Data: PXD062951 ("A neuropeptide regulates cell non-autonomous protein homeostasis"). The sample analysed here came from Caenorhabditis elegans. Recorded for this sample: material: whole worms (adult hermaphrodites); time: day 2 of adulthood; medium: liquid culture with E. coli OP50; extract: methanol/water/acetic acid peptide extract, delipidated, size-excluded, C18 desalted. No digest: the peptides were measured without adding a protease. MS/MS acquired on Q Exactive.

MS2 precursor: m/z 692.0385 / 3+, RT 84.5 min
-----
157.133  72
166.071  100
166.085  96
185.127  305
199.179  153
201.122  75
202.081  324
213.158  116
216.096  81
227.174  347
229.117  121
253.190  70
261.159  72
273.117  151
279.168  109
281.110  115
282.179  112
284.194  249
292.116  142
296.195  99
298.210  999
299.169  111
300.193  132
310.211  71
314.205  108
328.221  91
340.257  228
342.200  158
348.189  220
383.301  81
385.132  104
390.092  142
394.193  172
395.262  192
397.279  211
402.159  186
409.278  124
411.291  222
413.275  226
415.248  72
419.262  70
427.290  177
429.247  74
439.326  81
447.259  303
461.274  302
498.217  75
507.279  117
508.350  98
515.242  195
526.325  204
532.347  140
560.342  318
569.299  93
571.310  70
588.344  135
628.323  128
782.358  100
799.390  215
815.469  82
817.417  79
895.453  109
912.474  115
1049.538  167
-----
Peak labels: 202.08 is b2, 273.12 is b3, 284.19 is int. GLL, 296.20 is int. LLS-H2O, 314.21 is int. LLS, 385.13 is b4-NH3, 402.16 is b4, 498.22 is b5-NH3, 515.24 is b5, 571.31 is y6-NH3, 588.34 is y6, 628.32 is b6, 782.36 is b8-NH3, 799.39 is b8, 815.47 is y8, 895.45 is b9-NH3, 912.47 is b9, 1049.54 is y10
Best candidate: SNAELINGLLSM(+15.99)NLNKLSGA-(-0.98) (99%)
Chemical formula: C87H152N26O30S; Calculated monoisotopic mass: 2073.0888 Da; Precursor error: +2.3 ppm; Matched intensity: 26%; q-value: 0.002; Protein: Pigment dispersing factor homolog pdf-1 (pdf-1, G8JYC6); Taxon: Caenorhabditis elegans; Observed mass: 2073.094 Da; Order not fixed by the main ion series: S1-N2, N7-G8, S11-M12, N13-L14, N15-A20